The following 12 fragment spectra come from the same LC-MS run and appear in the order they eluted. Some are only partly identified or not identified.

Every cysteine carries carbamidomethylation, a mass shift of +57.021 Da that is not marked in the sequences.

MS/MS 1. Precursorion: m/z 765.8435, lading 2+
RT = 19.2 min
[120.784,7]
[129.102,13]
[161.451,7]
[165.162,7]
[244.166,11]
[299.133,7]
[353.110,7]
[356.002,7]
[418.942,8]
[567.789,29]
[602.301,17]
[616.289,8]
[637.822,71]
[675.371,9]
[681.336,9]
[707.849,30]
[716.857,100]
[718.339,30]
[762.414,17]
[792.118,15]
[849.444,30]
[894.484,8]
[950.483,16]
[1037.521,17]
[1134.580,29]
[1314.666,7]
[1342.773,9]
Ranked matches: {"ASAS[Phospho]PSTSSTSSRPK": "99%"}
Species: Homo sapiens; Neutral mass: 1529.672 Da
What each peak is: 244.17 [y2+], 675.37 [y6+], 762.41 [y7+], 849.44 [y8+], 950.48 [y9+], 1037.52 [y10+], 1134.58 [y11+], 567.79 [y11++], 129.10 [y1-H2O+], 602.30 [y12-H3PO4++], 637.82 [y13-H3PO4++], 681.34 [y14-H3PO4++], 299.13 [b4-H3PO4+], 716.86 [precursor-H3PO4++]

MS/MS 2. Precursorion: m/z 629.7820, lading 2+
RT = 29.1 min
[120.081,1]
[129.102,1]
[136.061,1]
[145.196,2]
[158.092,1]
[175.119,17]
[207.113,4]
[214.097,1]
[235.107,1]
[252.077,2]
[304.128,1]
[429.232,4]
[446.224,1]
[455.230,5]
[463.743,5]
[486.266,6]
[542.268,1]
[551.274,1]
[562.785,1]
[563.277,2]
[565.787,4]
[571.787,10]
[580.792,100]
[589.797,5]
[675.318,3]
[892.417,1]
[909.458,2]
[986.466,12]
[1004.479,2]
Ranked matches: {"SFS[Phospho]SQRPVDR": "85%"}
Species: Homo sapiens; Neutral mass: 1257.549 Da
What each peak is: 175.12 [y1+], 486.27 [y4+], 429.23 [y7++], 235.11 [b2+], 158.09 [y1-NH3+], 463.74 [y8-H3PO4++], 304.13 [b3-H3PO4+], 675.32 [b6-H3PO4+], 986.47 [b9-H3PO4+], 207.11 [a2+], 580.79 [precursor-H3PO4++], 120.08 [imm F]

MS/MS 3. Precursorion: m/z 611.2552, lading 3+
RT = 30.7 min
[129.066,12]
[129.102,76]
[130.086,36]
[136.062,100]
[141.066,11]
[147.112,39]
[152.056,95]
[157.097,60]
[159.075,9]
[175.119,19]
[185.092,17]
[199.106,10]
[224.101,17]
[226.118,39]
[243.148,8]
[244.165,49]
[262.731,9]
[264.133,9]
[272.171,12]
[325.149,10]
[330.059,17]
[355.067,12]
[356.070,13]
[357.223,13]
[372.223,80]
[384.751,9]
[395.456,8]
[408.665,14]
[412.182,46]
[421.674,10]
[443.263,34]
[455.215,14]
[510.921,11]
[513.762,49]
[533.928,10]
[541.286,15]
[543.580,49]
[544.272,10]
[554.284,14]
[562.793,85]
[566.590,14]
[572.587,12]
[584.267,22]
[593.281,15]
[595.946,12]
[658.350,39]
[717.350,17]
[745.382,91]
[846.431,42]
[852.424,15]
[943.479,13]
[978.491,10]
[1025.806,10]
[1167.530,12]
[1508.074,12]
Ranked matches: {"SPGST[Phospho]PTT[Phospho]PTSSQAPQK": "45%", "SPGS[Phospho]TPTT[Phospho]PTSSQAPQK": "25%", "S[Phospho]PGSTPTT[Phospho]PTSSQAPQK": "20%"}
Too few site-determining ions to place the modification firmly.
Species: Homo sapiens; Neutral mass: 1830.744 Da
What each peak is under the best match: 147.11 [y1+], 372.22 [y3+], 443.26 [y4+], 658.35 [y6+], 745.38 [y7+], 846.43 [y8+], 943.48 [y9+], 185.09 [b2+], 129.10 [y1-H2O+], 130.09 [y1-NH3+], 513.76 [y10-H3PO4++], 224.10 [b3-H2O+], 412.18 [b5-H3PO4+], 157.10 [a2+]

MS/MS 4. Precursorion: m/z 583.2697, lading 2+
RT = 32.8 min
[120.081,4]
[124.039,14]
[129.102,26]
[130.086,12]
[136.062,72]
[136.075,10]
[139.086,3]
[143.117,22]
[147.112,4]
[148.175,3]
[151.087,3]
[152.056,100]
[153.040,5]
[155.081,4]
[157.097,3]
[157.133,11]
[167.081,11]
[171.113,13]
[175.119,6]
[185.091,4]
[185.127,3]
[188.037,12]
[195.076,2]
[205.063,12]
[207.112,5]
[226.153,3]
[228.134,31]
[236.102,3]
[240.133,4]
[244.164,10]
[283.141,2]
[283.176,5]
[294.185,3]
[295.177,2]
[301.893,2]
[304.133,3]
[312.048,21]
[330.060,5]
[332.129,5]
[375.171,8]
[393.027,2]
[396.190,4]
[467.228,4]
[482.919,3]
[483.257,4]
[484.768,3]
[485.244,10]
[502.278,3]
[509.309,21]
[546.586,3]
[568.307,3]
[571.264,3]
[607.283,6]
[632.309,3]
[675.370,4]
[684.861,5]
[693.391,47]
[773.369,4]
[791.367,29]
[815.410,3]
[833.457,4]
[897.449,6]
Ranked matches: {"AVGM[Oxidation]PSPVS[Phospho]PK": "99%"}
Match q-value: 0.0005; Species: Homo sapiens; Neutral mass: 1164.525 Da
What each peak is: 147.11 [y1+], 244.16 [y2+], 607.28 [y5+], 791.37 [y7+], 396.19 [y7++], 171.11 [b2+], 228.13 [b3+], 375.17 [b4+], 129.10 [y1-H2O+], 130.09 [y1-NH3+], 226.15 [y2-H2O+], 509.31 [y5-H3PO4+], 693.39 [y7-H3PO4+], 897.45 [y9-H3PO4+], 143.12 [a2+], 304.13 [internal VGM[Oxidation]], 332.13 [internal M[Oxidation]PS]

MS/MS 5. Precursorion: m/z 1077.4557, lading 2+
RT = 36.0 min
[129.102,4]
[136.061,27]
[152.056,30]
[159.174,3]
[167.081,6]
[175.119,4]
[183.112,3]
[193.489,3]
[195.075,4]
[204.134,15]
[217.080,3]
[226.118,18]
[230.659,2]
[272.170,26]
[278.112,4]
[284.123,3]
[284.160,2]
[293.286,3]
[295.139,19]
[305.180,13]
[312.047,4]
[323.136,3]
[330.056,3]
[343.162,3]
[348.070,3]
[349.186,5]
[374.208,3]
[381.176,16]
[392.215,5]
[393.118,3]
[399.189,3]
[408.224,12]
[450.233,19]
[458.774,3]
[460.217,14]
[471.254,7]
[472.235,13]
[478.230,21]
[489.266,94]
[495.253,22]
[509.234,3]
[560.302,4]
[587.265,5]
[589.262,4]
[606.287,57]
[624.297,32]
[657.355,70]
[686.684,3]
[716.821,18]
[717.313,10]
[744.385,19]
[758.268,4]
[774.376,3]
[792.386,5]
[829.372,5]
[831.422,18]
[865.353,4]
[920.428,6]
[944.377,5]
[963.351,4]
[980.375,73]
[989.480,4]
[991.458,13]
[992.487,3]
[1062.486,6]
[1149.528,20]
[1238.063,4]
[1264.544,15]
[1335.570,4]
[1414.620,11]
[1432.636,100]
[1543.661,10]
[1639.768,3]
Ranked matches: {"ESIS[Phospho]PQPADSACSSPAPSTGK": "99%"}
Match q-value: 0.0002; Species: Homo sapiens; Neutral mass: 2152.897 Da
What each peak is: 204.13 [y2+], 305.18 [y3+], 392.22 [y4+], 489.27 [y5+], 560.30 [y6+], 657.36 [y7+], 744.39 [y8+], 831.42 [y9+], 991.46 [y10+], 1062.49 [y11+], 1149.53 [y12+], 1264.54 [y13+], 1335.57 [y14+], 1432.64 [y15+], 716.82 [y15++], 829.37 [y17++], 217.08 [b2+], 129.10 [y1-H2O+], 374.21 [y4-H2O+], 471.25 [y5-H2O+], 472.24 [y5-NH3+], 1414.62 [y15-H2O+], 1543.66 [y16-NH3+], 920.43 [y19-H3PO4++], 399.19 [b4-H3PO4+], 624.30 [b6-H3PO4+], 792.39 [b8-H3PO4+], 226.12 [internal PQ], 284.12 [internal PAD], 343.16 [internal SSPA], 393.12 [internal S[Phospho]PQ], 509.23 [internal PQPAD]

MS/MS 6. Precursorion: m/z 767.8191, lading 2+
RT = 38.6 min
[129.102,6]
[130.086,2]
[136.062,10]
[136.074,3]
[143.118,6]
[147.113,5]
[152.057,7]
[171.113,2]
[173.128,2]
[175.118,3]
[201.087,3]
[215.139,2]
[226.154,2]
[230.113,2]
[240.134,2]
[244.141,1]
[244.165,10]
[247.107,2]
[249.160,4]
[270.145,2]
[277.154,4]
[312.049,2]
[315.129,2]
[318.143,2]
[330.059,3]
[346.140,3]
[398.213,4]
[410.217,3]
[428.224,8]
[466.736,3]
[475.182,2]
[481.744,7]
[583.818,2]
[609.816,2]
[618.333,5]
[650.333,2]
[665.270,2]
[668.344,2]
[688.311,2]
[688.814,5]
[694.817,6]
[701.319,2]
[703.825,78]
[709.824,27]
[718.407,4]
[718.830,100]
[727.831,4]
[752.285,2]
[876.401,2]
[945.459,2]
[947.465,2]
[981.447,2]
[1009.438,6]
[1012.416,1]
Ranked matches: {"[Gln->pyro-Glu]-QYAENYTRPSS[Phospho]R": "70%", "[Gln->pyro-Glu]-QYAENYTRPS[Phospho]SR": "25%"}
Too few site-determining ions to place the modification firmly.
Species: Homo sapiens; Neutral mass: 1533.624 Da
What each peak is under the best match: 175.12 [y1+], 346.14 [b3+], 475.18 [b4+], 752.29 [b6+], 1009.44 [b8+], 244.14 [y2-H3PO4+], 428.22 [y4-H3PO4+], 665.27 [y5-NH3+], 481.74 [y8-H3PO4++], 247.11 [a2+], 318.14 [a3+], 981.45 [a8+], 718.83 [precursor-H3PO4++], 315.13 [internal AEN], 136.07 [imm Y]

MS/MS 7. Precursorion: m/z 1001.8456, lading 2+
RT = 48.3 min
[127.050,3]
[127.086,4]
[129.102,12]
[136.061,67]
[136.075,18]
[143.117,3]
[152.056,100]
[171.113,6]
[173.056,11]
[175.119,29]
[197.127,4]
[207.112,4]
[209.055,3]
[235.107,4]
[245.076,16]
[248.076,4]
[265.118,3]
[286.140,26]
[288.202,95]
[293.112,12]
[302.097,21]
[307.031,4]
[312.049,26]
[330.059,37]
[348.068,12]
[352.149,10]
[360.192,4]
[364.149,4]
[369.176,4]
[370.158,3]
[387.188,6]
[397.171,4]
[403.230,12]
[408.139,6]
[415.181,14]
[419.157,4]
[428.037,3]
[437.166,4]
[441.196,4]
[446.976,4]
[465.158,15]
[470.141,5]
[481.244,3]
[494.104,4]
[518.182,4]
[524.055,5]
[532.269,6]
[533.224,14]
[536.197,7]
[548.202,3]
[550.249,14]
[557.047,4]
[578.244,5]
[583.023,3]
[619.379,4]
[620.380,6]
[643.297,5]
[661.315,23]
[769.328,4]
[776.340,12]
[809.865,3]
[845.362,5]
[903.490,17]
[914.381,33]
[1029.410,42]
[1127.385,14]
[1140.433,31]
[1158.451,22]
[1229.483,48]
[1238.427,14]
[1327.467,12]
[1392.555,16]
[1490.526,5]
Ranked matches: {"IGDEYAEDS[Phospho]S[Phospho]DEEDIR": "99%"}
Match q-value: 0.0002; Species: Homo sapiens; Neutral mass: 2001.677 Da
What each peak is: 175.12 [y1+], 288.20 [y2+], 403.23 [y3+], 532.27 [y4+], 661.32 [y5+], 776.34 [y6+], 171.11 [b2+], 286.14 [b3+], 415.18 [b4+], 578.24 [b5+], 643.30 [y5-H2O+], 845.36 [y7-H3PO4+], 1127.39 [y9-H3PO4+], 1327.47 [y11-H3PO4+], 1490.53 [y12-H3PO4+], 397.17 [b4-H2O+], 143.12 [a2+], 387.19 [a4+], 550.25 [a5+], 302.10 [internal GDE], 364.15 [internal EYA], 408.14 [internal DEY], 465.16 [internal GDEY], 136.08 [imm Y]

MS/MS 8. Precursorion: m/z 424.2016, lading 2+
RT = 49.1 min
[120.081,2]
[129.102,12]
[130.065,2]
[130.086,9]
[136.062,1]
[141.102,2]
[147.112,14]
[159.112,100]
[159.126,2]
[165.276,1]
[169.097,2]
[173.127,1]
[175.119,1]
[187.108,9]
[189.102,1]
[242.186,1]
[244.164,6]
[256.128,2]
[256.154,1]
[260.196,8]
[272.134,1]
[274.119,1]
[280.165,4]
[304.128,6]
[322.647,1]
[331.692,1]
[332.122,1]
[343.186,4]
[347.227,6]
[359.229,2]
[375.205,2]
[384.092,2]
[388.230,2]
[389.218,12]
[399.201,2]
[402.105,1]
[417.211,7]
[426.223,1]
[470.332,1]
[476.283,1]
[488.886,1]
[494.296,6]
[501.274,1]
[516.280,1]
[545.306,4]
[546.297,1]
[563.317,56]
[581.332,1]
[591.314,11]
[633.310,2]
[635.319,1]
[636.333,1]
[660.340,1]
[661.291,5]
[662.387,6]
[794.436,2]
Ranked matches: {"SVS[Phospho]FSLK": "99%"}
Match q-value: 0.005; Species: Homo sapiens; Neutral mass: 846.389 Da
What each peak is: 147.11 [y1+], 260.20 [y2+], 347.23 [y3+], 494.30 [y4+], 661.29 [y5+], 187.11 [b2+], 129.10 [y1-H2O+], 130.09 [y1-NH3+], 242.19 [y2-H2O+], 476.28 [y4-H2O+], 563.32 [y5-H3PO4+], 662.39 [y6-H3PO4+], 169.10 [b2-H2O+], 256.13 [b3-H3PO4+], 159.11 [a2+], 384.09 [internal S[Phospho]FS-H2O], 402.11 [internal S[Phospho]FS], 120.08 [imm F]

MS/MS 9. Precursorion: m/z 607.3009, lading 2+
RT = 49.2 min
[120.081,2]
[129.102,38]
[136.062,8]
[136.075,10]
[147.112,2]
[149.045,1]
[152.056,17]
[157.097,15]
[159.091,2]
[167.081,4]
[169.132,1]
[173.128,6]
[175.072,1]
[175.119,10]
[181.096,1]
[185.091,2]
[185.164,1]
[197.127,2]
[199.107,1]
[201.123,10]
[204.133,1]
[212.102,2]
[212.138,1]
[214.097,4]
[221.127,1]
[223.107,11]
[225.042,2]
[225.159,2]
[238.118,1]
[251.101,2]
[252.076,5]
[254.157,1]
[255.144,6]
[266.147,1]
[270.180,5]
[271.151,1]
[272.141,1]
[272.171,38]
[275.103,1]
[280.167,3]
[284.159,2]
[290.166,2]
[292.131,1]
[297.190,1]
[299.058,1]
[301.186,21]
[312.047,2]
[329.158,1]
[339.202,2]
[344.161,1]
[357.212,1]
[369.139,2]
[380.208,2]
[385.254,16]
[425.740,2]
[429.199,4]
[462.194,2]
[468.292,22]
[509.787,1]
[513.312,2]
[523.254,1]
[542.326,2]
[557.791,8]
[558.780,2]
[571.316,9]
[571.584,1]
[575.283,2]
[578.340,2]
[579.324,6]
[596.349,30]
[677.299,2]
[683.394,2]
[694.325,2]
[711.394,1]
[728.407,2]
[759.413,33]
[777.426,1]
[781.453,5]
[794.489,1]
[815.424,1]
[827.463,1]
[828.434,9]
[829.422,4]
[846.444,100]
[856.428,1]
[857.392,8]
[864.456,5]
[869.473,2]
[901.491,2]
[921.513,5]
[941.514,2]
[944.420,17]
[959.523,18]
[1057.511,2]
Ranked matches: {"GVISYQT[Phospho]LPR": "99%"}
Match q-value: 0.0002; Species: Homo sapiens; Neutral mass: 1212.587 Da
What each peak is: 175.12 [y1+], 272.17 [y2+], 385.25 [y3+], 694.33 [y5+], 857.39 [y6+], 429.20 [y6++], 944.42 [y7+], 1057.51 [y8+], 157.10 [b2+], 270.18 [b3+], 357.21 [b4+], 255.14 [y2-NH3+], 468.29 [y4-H3PO4+], 596.35 [y5-H3PO4+], 677.30 [y5-NH3+], 759.41 [y6-H3PO4+], 380.21 [y6-H3PO4++], 846.44 [y7-H3PO4+], 959.52 [y8-H3PO4+], 339.20 [b4-H2O+], 941.51 [b9-H3PO4+], 129.10 [a2+], 173.13 [internal IS-CO], 201.12 [internal IS], 223.11 [internal SY-CO], 251.10 [internal SY], 292.13 [internal YQ], 136.08 [imm Y]

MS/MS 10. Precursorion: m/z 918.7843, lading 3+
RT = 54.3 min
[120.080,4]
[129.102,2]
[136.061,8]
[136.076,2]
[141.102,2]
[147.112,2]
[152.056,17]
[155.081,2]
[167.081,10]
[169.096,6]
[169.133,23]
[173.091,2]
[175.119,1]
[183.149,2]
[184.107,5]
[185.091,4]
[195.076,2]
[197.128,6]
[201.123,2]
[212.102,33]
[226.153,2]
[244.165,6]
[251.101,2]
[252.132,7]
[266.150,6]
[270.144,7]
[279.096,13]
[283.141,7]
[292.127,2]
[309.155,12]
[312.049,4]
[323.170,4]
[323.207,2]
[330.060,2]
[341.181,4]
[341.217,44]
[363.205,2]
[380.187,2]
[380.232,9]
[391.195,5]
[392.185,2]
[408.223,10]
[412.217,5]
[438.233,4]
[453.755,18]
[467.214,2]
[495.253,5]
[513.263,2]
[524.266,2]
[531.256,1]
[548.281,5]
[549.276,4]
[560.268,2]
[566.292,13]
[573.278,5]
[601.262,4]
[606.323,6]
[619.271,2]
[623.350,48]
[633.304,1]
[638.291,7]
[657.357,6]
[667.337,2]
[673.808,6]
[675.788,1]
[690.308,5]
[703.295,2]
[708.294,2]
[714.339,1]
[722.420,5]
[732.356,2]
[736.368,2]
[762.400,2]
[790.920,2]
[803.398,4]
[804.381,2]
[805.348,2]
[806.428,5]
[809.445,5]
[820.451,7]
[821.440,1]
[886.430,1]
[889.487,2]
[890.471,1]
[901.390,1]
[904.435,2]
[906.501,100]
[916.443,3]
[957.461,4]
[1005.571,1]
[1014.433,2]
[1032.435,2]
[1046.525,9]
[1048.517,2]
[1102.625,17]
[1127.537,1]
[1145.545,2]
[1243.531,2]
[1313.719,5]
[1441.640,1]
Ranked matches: {"YDIPATAATATS[Phospho]PTPNPVPSVPANPPK": "80%", "YDIPATAATATSPT[Phospho]PNPVPSVPANPPK": "10%", "YDIPATAATAT[Phospho]SPTPNPVPSVPANPPK": "5%"}
Too few site-determining ions to place the modification firmly.
Species: Homo sapiens; Neutral mass: 2753.331 Da
What each peak is under the best match: 147.11 [y1+], 244.17 [y2+], 341.22 [y3+], 623.35 [y6+], 722.42 [y7+], 809.45 [y8+], 906.50 [y9+], 453.76 [y9++], 1005.57 [y10+], 1102.63 [y11+], 1313.72 [y13+], 657.36 [y13++], 279.10 [b2+], 392.19 [b3+], 560.27 [b5+], 732.36 [b7+], 803.40 [b8+], 904.44 [b9+], 1243.53 [b12+], 1441.64 [b14+], 129.10 [y1-H2O+], 226.15 [y2-H2O+], 323.21 [y3-H2O+], 438.23 [y4-NH3+], 606.32 [y6-NH3+], 889.49 [y9-NH3+], 790.92 [y16-H3PO4++], 714.34 [b7-H2O+], 886.43 [b9-H2O+], 957.46 [b10-H2O+], 1145.55 [b12-H3PO4+], 251.10 [a2+], 141.10 [internal PA-CO], 155.08 [internal AT-H2O], 167.08 [internal PS-H2O], 169.10 [internal PA], 169.13 [internal PV-CO], 173.09 [internal AT], 184.11 [internal PN-CO], 185.09 [internal PS], 197.13 [internal PV], 212.10 [internal PN], 252.13 [internal PAT-H2O], 270.14 [internal PAT], 283.14 [internal PAN], 309.16 [internal PNP], 341.18 [internal PATA], 408.22 [internal PNPV], 412.22 [internal PATAA], 513.26 [internal PATAAT], 566.29 [internal PSVPAN], 136.08 [imm Y]

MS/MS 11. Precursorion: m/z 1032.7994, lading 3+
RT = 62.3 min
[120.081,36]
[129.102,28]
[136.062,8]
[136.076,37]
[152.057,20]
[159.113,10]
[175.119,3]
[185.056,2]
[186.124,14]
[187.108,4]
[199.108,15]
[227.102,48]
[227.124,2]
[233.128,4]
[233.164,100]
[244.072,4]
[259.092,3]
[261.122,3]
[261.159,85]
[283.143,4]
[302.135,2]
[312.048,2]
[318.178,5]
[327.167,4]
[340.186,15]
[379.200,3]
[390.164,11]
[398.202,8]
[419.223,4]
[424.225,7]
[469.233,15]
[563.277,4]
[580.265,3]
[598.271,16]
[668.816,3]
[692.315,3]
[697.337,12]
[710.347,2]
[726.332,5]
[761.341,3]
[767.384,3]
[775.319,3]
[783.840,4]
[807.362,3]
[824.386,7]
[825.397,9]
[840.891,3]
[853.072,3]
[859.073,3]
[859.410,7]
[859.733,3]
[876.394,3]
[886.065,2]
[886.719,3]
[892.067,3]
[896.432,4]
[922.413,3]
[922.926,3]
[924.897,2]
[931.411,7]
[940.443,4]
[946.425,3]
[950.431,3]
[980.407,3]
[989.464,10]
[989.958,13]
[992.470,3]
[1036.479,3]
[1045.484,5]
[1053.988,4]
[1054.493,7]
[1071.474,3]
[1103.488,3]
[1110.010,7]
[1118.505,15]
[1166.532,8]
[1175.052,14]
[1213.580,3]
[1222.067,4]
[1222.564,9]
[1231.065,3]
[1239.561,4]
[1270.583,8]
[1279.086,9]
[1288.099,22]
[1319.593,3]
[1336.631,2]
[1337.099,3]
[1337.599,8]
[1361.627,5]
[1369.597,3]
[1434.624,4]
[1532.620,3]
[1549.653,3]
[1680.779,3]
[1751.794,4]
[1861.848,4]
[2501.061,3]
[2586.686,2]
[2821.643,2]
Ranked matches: {"IFYPEIEEVQALDDTERGS[Phospho]GGFGSTGKN": "75%", "IFYPEIEEVQALDDT[Phospho]ERGSGGFGSTGKN": "20%"}
Too few site-determining ions to place the modification firmly.
Species: Homo sapiens; Neutral mass: 3095.376 Da
What each peak is under the best match: 318.18 [y3+], 419.22 [y4+], 563.28 [y6+], 710.35 [y7+], 824.39 [y9+], 1434.62 [y14+], 1549.65 [y15+], 775.32 [y15++], 924.90 [y18++], 1337.10 [y25++], 261.16 [b2+], 424.23 [b3+], 807.36 [y9-NH3+], 950.43 [y11-H3PO4+], 1336.63 [y14-H3PO4+], 668.82 [y14-H3PO4++], 1532.62 [y15-NH3+], 726.33 [y15-H3PO4++], 783.84 [y16-H3PO4++], 980.41 [y19-NH3++], 989.46 [y20-H3PO4++], 1053.99 [y21-H3PO4++], 1118.51 [y22-H3PO4++], 1175.05 [y23-H3PO4++], 1239.56 [y24-H3PO4++], 1288.10 [y25-H3PO4++], 233.16 [a2+], 186.12 [internal GK], 199.11 [internal PE-CO], 227.10 [internal PE], 233.13 [internal YP-CO], 259.09 [internal EE], 261.12 [internal YP], 340.19 [internal PEI], 390.16 [internal YPE], 469.23 [internal PEIE], 598.27 [internal PEIEE], 697.34 [internal PEIEEV], 120.08 [imm F], 136.08 [imm Y], 989.96 [y20-H3PO4++ M+1], 1054.49 [y21-H3PO4++ M+1], 1337.60 [y25++ M+1]

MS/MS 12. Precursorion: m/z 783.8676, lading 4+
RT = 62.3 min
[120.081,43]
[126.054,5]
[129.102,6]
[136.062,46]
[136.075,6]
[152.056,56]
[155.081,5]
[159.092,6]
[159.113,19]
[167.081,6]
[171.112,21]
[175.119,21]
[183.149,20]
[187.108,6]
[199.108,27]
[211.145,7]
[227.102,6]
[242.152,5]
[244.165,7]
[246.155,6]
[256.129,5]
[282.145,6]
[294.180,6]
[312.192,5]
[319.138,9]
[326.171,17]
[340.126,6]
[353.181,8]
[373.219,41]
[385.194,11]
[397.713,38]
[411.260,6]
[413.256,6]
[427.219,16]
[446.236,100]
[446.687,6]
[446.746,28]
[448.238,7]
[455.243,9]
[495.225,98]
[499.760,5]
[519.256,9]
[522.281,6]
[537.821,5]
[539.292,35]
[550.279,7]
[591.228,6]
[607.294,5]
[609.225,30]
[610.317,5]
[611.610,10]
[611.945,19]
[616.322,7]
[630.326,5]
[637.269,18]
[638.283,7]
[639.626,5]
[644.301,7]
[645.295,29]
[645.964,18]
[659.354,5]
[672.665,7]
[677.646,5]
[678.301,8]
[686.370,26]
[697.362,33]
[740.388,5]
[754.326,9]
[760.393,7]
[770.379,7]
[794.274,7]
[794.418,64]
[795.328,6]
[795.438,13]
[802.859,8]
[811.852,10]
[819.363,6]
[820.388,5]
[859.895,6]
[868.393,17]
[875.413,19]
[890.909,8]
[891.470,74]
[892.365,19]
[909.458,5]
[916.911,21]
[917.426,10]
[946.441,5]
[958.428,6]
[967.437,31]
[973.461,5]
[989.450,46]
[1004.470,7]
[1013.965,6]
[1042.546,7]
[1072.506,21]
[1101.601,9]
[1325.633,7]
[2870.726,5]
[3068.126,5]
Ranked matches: {"TPLDLFAHFGPEPGDHSDPLPPSAPS[Phospho]PTR": "99%"}
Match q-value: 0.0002; Species: Homo sapiens; Neutral mass: 3131.441 Da
What each peak is: 175.12 [y1+], 373.22 [y3+], 637.27 [y5+], 319.14 [y5++], 989.45 [y9+], 495.23 [y9++], 199.11 [b2+], 312.19 [b3+], 427.22 [b4+], 448.24 [b8++], 550.28 [b10++], 967.44 [b18++], 645.30 [b18+++], 677.65 [b19+++], 1072.51 [b20++], 539.29 [y5-H3PO4+], 697.36 [y7-H3PO4+], 794.42 [y8-H3PO4+], 397.71 [y8-H3PO4++], 891.47 [y9-H3PO4+], 446.24 [y9-H3PO4++], 1101.60 [y11-H3PO4+], 294.18 [b3-H2O+], 958.43 [b18-H2O++], 171.11 [a2+], 155.08 [internal GP], 183.15 [internal PL-CO], 211.15 [internal PL], 227.10 [internal PE], 256.13 [internal PSA], 282.15 [internal PPS], 326.17 [internal PLD], 340.13 [internal DHS], 353.18 [internal PPSA], 609.23 [internal PGDHSD], 120.08 [imm F]

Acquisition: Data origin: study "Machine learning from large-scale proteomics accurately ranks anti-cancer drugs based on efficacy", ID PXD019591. Source species: Homo sapiens. Experimental condition: material: cancer cell line. enzyme=trypsin. Note that the data were acquired on Q Exactive Plus with HCD fragmentation.